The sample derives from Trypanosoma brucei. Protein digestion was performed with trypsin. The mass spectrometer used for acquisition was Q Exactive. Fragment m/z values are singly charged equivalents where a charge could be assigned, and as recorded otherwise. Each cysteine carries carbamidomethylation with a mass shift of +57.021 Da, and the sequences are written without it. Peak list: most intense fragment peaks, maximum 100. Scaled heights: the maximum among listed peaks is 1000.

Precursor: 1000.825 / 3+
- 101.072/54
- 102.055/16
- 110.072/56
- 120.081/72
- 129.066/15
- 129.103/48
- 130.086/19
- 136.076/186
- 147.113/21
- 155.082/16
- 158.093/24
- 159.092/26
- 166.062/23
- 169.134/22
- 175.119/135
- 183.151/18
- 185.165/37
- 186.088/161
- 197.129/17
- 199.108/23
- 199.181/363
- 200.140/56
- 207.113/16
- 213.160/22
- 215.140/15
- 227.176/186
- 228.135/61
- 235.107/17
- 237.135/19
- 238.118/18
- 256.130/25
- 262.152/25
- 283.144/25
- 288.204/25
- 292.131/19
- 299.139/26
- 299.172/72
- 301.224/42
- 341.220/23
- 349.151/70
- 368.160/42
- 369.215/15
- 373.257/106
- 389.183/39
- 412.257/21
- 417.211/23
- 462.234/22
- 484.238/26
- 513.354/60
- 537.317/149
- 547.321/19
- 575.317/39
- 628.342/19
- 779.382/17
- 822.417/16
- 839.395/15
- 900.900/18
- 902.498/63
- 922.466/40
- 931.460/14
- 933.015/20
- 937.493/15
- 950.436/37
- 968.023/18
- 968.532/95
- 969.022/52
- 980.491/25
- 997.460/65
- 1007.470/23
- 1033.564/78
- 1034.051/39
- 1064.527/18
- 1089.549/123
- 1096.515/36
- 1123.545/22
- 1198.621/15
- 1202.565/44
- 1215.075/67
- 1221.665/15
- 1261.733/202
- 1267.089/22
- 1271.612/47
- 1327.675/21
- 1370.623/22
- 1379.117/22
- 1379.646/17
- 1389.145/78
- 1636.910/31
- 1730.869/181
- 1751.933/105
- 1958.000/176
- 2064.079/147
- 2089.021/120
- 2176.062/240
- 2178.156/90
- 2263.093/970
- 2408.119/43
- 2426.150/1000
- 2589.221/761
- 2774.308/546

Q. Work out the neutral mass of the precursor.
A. Neutral mass: 2999.453 Da; formula: (m/z − 1.00728) × 3.

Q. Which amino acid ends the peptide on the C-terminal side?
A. R, arginine.

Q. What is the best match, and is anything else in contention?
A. LIGQYYSSMNLSLEEQERELEDVVR
Estimated confidence: 99%

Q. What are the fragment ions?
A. imm(Q) = 101.072; imm(E) = 102.055; imm(Y) = 136.076; y1-NH3 = 158.093; y1 = 175.119; int. GQ = 186.088; a2 = 199.181; int. NL-CO = 200.140; b2 = 227.176; int. NL = 228.135; int. QY = 292.131; int. IGQ = 299.172; int. GQY = 349.151; y3 = 373.257; b4 = 412.257; int. IGQY = 462.234; b5 = 575.317; y13++ = 822.417; y19-NH3++ = 1123.545; y14 = 1730.869; y16 = 1958.000; y17 = 2089.021; y18 = 2176.062; y19 = 2263.093; y20 = 2426.150; y21 = 2589.221; y23 = 2774.308

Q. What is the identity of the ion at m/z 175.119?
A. Peak m/z 175.119 -> y1: the last residue (R), charge 1+.

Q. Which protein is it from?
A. Dynein axonemal intermediate chain 4 (28H13.380, Q586W0), residues 836 to 860.

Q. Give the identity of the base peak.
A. At m/z 2426.150 the ion is y20, which denotes the last 20 residues (YSSMNLSLEEQERELEDVVR), charge 1+.

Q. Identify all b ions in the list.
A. b2, b4 and b5.